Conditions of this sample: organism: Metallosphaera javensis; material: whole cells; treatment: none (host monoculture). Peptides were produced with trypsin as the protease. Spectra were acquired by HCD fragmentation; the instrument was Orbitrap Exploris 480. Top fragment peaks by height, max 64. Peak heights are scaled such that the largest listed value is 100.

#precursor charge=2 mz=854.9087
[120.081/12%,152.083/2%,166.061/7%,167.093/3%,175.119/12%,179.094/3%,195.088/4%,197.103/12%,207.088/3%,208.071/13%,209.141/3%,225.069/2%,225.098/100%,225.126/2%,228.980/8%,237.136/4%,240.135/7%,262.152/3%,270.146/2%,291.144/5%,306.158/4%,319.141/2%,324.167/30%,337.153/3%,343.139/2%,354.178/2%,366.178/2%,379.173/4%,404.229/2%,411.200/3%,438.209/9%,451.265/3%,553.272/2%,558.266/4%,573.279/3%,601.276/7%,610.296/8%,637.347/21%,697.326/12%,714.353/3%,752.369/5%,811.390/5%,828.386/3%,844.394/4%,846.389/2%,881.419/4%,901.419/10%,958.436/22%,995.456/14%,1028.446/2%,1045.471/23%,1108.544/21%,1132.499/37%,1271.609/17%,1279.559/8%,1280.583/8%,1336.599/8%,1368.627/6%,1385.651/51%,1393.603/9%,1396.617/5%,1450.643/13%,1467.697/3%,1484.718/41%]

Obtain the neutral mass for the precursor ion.
With 1.00728 as the proton mass, (m/z − 1.00728) × 2 = 1707.803 Da.

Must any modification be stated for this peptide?
No modification to report.

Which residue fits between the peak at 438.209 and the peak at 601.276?
Peak-to-peak difference 163.067; matches tyrosine (Y), residue mass 163.063.

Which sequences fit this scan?
SHVNYLNEDWYLR
Chance of being right: 99%

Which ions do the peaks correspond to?
y1: 175.119
a2: 197.103
b2-H2O: 207.088
internal HV-CO: 209.141
b2: 225.098
internal HV: 237.136
b3-H2O: 306.158
b3: 324.167
b4: 438.209
y3: 451.265
a5: 573.279
b5: 601.276
y4: 637.347
b6-NH3: 697.326
b6: 714.353
y5: 752.369
y12^2+: 811.390
p-NH3^2+: 846.389
y6: 881.419
y7: 995.456
y8: 1108.544
y9: 1271.609
y10-NH3: 1368.627
y10: 1385.651
y11-NH3: 1467.697
y11: 1484.718
Another precursor seems to contribute: GSLGGGFSSGGFSGGSFSR (2+), giving y2 262.152, y5 553.272, y6 610.296, y8 844.394, y9 901.419, y10 958.436, y11 1045.471, y12 1132.499, y14 1336.599, y16 1450.643